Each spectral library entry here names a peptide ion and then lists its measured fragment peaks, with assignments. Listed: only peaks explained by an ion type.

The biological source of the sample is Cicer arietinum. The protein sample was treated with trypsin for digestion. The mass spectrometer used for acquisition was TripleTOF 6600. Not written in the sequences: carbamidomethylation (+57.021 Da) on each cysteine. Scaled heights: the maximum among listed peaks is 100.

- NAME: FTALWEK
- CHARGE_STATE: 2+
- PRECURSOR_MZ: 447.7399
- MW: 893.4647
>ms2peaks
120.080 <66> imm(F);
130.089 <8> y1-NH3;
147.114 <13> y1;
159.093 <13> imm(W);
221.129 <36> a2;
249.121 <23> b2;
258.143 <10> y2-H2O;
276.156 <13> y2;
302.155 <10> b3-H2O;
371.208 <10> internal ALW;
433.240 <8> b4;
462.237 <33> y3;
575.317 <21> y4;
646.357 <100> y5;
747.403 <56> y6
ID confidence: 0.99